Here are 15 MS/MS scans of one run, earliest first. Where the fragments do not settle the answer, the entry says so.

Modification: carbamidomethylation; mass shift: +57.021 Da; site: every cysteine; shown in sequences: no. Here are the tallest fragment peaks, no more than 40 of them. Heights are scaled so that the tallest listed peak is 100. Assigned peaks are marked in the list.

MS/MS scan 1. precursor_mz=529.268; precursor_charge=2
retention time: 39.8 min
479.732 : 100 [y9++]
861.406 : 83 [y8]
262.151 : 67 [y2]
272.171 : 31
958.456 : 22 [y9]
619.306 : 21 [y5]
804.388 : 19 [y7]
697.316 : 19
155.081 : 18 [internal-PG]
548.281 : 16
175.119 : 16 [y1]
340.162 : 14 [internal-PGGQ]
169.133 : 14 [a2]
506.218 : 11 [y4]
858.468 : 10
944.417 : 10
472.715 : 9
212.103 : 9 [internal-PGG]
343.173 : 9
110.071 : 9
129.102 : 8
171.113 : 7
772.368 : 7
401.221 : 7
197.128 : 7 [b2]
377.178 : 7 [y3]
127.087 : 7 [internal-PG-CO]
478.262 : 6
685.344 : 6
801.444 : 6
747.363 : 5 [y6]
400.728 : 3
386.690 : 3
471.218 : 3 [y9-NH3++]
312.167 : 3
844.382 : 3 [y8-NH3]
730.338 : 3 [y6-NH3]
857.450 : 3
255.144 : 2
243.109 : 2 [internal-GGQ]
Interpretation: VPGGQLEDSR
Certainty: very strong, 99%
Calculated monoisotopic mass: 1056.5200 Da | Measured neutral mass: 1056.521 Da

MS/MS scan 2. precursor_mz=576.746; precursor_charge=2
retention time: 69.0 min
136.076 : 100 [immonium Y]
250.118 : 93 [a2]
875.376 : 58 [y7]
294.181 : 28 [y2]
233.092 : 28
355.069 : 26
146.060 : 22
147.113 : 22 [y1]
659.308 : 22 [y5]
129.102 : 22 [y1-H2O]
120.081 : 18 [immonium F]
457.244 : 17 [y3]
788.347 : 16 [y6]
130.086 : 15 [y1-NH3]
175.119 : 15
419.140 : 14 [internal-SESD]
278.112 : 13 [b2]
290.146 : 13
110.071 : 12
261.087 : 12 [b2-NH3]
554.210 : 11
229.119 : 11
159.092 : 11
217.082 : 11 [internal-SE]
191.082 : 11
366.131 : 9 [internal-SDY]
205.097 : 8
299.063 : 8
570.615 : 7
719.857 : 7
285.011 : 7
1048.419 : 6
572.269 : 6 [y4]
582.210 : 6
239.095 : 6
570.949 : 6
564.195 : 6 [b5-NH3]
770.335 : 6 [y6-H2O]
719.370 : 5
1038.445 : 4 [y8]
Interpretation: NYSESDYFK
Certainty: very strong, 99%
Calculated monoisotopic mass: 1151.4771 Da | Measured neutral mass: 1151.477 Da

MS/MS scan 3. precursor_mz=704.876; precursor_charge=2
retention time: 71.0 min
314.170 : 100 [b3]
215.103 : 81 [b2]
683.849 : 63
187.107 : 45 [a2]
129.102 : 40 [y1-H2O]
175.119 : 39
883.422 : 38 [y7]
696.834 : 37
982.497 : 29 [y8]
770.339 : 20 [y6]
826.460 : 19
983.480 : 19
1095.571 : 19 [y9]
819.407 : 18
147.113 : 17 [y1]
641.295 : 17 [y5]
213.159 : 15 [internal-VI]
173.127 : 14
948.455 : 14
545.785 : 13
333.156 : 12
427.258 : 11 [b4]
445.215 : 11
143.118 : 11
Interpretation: DVVIVLEHNNEK
Certainty: very strong, 99%
Calculated monoisotopic mass: 1407.7358 Da | Measured neutral mass: 1407.737 Da

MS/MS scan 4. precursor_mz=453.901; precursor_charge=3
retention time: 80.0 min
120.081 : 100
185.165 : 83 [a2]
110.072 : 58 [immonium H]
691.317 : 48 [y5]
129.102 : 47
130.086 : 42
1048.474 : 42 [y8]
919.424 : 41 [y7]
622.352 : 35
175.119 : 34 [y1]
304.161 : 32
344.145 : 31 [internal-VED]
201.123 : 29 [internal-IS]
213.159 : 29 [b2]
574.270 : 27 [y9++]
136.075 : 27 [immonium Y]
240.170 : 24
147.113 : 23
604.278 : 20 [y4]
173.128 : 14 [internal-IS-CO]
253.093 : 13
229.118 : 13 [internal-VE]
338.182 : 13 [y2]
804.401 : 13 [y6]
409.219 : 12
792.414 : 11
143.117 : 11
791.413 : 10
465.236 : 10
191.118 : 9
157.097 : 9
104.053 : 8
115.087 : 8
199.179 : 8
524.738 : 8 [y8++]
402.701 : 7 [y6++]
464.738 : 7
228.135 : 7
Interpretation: VLVEDISHEYR
Certainty: very strong, 99%
Calculated monoisotopic mass: 1358.6830 Da | Measured neutral mass: 1358.681 Da

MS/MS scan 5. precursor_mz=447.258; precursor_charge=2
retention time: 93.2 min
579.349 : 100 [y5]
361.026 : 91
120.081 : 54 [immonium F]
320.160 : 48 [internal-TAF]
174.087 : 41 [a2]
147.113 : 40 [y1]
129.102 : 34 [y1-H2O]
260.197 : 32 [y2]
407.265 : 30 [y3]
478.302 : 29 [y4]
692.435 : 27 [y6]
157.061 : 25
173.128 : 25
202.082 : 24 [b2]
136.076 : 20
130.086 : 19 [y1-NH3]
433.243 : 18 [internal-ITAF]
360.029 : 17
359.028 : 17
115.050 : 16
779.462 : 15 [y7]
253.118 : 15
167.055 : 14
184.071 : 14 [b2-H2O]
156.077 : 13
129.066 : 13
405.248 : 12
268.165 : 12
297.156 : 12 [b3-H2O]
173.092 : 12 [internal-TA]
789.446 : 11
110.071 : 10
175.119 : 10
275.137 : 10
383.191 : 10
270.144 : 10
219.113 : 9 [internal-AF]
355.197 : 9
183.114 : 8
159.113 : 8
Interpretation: NSITAFIK
Certainty: very strong, 99%
Calculated monoisotopic mass: 892.5018 Da | Measured neutral mass: 892.501 Da

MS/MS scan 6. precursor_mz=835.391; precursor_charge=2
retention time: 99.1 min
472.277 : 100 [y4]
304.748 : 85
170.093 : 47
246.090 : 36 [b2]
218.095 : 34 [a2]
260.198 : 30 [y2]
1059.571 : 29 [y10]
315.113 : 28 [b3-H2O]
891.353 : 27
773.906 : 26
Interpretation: NMSYDSANLTTPDIK
Certainty: strong, 90%
Calculated monoisotopic mass: 1668.7665 Da | Measured neutral mass: 1668.767 Da

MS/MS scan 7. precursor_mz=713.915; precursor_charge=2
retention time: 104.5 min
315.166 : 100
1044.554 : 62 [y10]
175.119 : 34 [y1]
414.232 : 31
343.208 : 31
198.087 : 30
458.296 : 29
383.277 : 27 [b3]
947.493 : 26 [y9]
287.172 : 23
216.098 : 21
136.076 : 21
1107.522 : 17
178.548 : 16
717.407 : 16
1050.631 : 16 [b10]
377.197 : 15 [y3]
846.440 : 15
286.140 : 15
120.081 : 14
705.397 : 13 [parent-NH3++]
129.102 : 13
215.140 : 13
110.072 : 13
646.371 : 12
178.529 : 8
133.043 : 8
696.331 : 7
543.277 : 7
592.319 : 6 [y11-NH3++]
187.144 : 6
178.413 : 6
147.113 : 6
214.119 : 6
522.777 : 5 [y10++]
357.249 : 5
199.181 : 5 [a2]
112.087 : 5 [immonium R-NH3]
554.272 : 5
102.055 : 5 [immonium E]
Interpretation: ILRPGLAISEMAR
Certainty: strong, 90%
Calculated monoisotopic mass: 1425.8126 Da | Measured neutral mass: 1425.815 Da

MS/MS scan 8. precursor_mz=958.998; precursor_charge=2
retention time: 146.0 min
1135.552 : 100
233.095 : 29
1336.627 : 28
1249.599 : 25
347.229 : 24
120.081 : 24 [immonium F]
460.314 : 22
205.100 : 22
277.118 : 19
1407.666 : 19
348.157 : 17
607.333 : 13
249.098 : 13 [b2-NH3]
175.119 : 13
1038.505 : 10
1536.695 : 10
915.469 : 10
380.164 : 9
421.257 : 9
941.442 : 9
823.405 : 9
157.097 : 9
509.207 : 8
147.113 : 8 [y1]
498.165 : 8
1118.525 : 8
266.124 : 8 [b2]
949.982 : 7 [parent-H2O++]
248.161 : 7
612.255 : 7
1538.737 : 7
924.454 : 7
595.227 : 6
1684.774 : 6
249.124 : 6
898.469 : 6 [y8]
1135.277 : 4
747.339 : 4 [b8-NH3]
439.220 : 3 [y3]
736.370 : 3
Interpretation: QHLGEAGALAAGAFALYEK
Certainty: weak, 60%
Measured neutral mass: 1915.981 Da
Probable co-eluting peptide: TMFEASNPNTSEWFVR, charge 2, m/z 958.44; its peaks: y1 175.119, b2 233.095, b3 380.164, y3 421.257, b4 509.207, y4 607.333, y6 823.405, y7 924.454, y8 1038.505, y9 1135.552, y10 1249.599, y11 1336.627, y12 1407.666

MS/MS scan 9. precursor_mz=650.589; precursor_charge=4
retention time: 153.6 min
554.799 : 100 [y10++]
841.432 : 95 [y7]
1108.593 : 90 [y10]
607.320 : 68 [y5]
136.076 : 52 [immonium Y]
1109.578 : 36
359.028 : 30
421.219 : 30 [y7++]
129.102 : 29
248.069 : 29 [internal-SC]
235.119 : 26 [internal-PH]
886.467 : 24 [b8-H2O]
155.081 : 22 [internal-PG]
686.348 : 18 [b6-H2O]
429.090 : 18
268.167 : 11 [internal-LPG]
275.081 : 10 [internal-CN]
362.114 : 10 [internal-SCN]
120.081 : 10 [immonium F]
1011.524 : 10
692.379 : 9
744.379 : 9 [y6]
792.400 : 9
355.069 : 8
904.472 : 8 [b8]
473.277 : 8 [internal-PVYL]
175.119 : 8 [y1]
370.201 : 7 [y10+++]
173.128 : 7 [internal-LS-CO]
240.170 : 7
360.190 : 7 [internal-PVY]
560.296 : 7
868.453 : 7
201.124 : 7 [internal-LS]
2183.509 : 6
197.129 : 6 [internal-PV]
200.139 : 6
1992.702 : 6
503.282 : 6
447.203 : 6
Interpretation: ESKPVYLSISCNLPGLPHPTFSR
Certainty: strong, 90%
Calculated monoisotopic mass: 2598.3264 Da | Measured neutral mass: 2598.327 Da

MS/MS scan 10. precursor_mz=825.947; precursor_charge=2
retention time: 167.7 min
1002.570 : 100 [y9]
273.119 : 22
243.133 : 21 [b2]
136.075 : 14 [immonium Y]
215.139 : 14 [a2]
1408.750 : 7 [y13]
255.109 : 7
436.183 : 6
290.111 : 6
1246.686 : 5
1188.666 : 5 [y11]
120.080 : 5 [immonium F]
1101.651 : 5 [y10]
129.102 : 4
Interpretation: IEYGSVPAFALLQSR
Certainty: strong, 90%
Calculated monoisotopic mass: 1649.8777 Da | Measured neutral mass: 1649.879 Da

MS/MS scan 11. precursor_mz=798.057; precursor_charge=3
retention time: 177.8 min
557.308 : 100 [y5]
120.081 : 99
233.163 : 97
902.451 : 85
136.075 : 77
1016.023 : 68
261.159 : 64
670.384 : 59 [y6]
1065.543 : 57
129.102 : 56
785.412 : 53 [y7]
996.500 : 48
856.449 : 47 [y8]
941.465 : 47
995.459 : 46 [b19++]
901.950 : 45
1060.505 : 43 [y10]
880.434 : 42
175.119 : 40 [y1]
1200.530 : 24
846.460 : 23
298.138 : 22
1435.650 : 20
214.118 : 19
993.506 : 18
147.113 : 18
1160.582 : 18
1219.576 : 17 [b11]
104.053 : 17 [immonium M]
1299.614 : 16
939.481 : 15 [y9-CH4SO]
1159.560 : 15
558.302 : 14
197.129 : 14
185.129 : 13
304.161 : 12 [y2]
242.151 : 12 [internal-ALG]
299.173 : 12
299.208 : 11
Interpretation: VDKETMEMLAALGM[+15.9949]ADLPGVER
Certainty: strong, 90%
Calculated monoisotopic mass: 2391.1484 Da | Measured neutral mass: 2391.149 Da

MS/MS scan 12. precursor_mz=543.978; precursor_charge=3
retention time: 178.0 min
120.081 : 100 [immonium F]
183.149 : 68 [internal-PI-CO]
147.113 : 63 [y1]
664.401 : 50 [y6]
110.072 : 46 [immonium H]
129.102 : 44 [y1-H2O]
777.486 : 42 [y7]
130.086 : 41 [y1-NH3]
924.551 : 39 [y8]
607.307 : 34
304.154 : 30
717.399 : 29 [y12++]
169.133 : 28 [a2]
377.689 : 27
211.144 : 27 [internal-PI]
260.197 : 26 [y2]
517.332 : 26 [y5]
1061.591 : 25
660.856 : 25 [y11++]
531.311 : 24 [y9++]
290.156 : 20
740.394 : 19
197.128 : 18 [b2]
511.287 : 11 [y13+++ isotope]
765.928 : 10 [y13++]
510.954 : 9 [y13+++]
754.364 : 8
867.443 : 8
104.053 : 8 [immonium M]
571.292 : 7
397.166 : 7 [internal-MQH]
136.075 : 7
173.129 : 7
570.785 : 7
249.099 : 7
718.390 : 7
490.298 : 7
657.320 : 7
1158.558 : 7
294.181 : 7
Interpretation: VPIMQHFLFGSLIK
Certainty: very strong, 99%
Calculated monoisotopic mass: 1628.9113 Da | Measured neutral mass: 1628.912 Da

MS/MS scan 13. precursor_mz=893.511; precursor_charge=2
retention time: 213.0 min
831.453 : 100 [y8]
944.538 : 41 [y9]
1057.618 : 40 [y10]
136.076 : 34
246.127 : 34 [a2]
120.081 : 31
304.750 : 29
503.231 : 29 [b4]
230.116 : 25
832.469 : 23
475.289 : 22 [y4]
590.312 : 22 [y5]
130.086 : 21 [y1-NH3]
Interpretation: CITQLLLLGAIDSIQK
Certainty: strong, 90%
Calculated monoisotopic mass: 1785.0070 Da | Measured neutral mass: 1785.007 Da

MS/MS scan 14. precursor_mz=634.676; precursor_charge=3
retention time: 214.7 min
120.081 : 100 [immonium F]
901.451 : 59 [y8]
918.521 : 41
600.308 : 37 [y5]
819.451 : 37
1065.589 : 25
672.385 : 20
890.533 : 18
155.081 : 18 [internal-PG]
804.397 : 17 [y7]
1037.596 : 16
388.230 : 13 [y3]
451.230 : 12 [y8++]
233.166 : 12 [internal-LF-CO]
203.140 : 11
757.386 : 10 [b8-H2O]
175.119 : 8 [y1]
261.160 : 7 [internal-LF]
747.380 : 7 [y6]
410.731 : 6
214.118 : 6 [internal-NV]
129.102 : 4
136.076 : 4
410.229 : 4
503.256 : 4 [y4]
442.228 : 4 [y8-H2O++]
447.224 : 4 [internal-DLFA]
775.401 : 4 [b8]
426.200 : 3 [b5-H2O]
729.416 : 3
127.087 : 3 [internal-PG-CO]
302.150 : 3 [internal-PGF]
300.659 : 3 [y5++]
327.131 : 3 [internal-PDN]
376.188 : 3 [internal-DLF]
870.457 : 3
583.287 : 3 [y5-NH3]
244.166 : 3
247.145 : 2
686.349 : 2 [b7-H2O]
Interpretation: AGTVDLFAILPGFPDNVR
Certainty: strong, 90%
Calculated monoisotopic mass: 1901.0047 Da | Measured neutral mass: 1901.006 Da

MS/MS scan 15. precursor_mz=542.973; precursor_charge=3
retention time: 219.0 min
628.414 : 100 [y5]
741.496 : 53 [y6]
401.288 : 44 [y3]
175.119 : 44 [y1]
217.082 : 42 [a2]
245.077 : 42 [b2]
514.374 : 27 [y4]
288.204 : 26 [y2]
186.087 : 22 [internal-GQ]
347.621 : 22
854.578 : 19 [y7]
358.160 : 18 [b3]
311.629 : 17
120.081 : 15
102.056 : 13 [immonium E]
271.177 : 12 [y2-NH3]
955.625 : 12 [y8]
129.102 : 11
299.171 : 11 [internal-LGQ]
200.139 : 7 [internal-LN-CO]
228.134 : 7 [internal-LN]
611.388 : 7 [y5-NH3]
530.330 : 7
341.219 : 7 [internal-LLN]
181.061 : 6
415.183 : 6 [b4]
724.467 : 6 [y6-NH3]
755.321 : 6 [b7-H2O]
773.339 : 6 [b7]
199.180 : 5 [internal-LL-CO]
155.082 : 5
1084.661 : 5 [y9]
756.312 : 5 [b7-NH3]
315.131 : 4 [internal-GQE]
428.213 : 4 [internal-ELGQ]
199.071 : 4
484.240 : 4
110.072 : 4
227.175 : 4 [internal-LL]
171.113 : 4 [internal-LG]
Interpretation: DELGQETLLNLLLR
Certainty: very strong, 99%
Calculated monoisotopic mass: 1625.8988 Da | Measured neutral mass: 1625.897 Da

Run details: The peptides come from proteins digested with trypsin. Mass spectrometer used: Q Exactive.